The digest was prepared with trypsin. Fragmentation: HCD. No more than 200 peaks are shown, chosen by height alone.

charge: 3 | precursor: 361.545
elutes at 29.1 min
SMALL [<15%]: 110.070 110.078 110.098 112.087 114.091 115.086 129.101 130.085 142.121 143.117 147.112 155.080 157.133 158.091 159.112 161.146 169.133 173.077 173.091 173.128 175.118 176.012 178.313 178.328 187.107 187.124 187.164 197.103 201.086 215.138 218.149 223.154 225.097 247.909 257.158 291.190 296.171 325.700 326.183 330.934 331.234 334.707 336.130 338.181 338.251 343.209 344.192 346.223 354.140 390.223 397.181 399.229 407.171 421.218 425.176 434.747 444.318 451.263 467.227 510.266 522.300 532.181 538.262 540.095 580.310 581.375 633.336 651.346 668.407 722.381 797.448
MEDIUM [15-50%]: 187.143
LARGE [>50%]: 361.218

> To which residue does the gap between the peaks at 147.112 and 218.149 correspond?
That is a gap of 71.037, so it matches alanine (A) (residue mass 71.037).

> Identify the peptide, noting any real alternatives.
  TIAESHIIAK, very strong

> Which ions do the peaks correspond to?
147.112 = y1 | 218.149 = y2 | 331.234 = y3 | 444.318 = y4 | 581.375 = y5 | 291.190 = y5++ | 668.407 = y6 | 334.707 = y6++ | 797.448 = y7 | 399.229 = y7++ | 434.747 = y8++ | 215.138 = b2 | 129.101 = y1-H2O | 130.085 = y1-NH3 | 325.700 = y6-H2O++ | 390.223 = y7-H2O++ | 187.143 = a2 | 173.091 = int AE-CO | 197.103 = int SH-CO | 201.086 = int AE | 225.097 = int SH | 336.130 = int ESH-H2O | 338.181 = int SHI | 354.140 = int ESH | 425.176 = int AESH | 451.263 = int SHII | 467.227 = int ESHI | 110.070 = imm H

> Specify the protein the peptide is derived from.
Endoplasmic reticulum transmembrane protein (Rt10032_c22g6548, A0A511KQA1, Rhodotorula toruloides), residues 44 to 53; number of other genes with the same peptide: 2.